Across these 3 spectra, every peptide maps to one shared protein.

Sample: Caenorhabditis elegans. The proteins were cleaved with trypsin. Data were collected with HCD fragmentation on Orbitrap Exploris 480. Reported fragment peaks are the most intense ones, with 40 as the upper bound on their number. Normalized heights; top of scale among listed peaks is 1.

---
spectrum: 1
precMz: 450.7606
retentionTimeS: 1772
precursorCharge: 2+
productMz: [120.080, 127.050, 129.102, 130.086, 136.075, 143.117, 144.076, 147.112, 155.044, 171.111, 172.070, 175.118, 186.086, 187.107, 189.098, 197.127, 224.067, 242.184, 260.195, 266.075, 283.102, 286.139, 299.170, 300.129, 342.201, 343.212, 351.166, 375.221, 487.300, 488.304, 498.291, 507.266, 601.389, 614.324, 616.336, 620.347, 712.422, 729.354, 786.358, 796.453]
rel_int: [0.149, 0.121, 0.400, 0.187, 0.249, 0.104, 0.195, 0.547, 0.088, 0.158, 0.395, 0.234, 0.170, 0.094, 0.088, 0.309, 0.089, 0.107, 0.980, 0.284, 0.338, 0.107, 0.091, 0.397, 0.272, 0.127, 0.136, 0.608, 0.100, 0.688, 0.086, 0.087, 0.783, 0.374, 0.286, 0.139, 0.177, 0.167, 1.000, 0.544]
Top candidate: NGQIIDLK (confident, 99%)
Ions assigned: y1-H2O+ 129.102, y1-NH3+ 130.086, a2+ 144.076, y1+ 147.112, b2-NH3+ 155.044, b2+ 172.070, int GQ 186.086, y2-H2O+ 242.184, y2+ 260.195, b3-NH3+ 283.102, int GQI 299.170, b3+ 300.129, int IID 342.201, y3+ 375.221, y4+ 488.304, y5+ 601.389, y6-NH3+ 712.422

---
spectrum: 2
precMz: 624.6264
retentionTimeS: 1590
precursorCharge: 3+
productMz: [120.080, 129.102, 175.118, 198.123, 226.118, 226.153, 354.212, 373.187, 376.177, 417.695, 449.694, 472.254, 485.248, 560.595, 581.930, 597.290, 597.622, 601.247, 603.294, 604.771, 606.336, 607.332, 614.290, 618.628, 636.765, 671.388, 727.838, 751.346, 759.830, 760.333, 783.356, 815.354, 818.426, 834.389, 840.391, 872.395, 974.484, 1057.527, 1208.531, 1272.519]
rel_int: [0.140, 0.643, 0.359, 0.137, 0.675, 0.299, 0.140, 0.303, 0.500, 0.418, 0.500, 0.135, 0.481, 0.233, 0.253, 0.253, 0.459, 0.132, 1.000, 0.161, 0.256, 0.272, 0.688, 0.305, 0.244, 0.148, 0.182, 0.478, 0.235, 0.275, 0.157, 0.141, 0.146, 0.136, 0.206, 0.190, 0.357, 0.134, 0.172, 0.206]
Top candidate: KPQFVASTDM[+15.9949]HEFYR (fairly confident, 90%)
Ions assigned: imm(F) 120.080, y1+ 175.118, int PQ-CO 198.123, int PQ 226.118, b2+ 226.153, b3+ 354.212, int PQF 373.187, y5++ 376.177, y6-CH4SO++ 417.695, y6++ 449.694, int PQFV 472.254, y3+ 485.248, y14+++ 581.930, y9++ 601.247, prec-CH4SO+++ 603.294, y4+ 614.290, prec-H2O+++ 618.628, y10++ 636.765, b6+ 671.388, y12-CH4SO++ 727.838, y5+ 751.346, y12++ 759.830, y12++ 13C 760.333, y13-NH3++ 815.354, y6-CH4SO+ 834.389, y14-CH4SO++ 840.391, y14++ 872.395, b9+ 974.484, b10-CH4SO+ 1057.527, y10-CH4SO+ 1208.531, y10+ 1272.519

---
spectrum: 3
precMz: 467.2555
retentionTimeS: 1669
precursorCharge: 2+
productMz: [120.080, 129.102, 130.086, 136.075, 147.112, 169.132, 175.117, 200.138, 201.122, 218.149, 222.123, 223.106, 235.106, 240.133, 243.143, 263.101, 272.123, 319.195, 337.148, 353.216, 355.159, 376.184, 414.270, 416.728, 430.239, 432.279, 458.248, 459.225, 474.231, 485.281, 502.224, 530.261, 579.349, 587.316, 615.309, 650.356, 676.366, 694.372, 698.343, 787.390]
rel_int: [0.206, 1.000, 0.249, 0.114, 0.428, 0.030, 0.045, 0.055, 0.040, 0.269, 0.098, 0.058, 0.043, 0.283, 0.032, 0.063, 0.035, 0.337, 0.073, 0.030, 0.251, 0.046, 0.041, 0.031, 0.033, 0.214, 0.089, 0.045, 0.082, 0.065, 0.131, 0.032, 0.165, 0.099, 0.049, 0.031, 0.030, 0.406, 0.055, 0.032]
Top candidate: [-17.0265]-QKDFLTAK (confident, 99%)
Ions assigned: imm(F) 120.080, y1-H2O+ 129.102, y1-NH3+ 130.086, y1+ 147.112, y2-H2O+ 200.138, y2-NH3+ 201.122, y2+ 218.149, b2-H2O+ 222.123, b2-NH3+ 223.106, int DF-CO 235.106, b2+ 240.133, int DF 263.101, y3+ 319.195, b3-H2O+ 337.148, b3+ 355.159, int DFL 376.184, y4-H2O+ 414.270, y4+ 432.279, prec-H2O++ 458.248, a4+ 474.231, b4+ 502.224, y5+ 579.349, a5+ 587.316, b5+ 615.309, y6-H2O+ 676.366, y6+ 694.372, b6-H2O+ 698.343, b7+ 787.390

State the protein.
26S proteasome non-ATPase regulatory subunit 13 (rpn-9, Q22253).

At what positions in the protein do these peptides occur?
KPQFVASTDMHEFYR (47-61), NGQIIDLK (131-138), QKDFLTAK (273-280).

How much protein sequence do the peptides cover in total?
8% coverage, from 31 of 387 residues.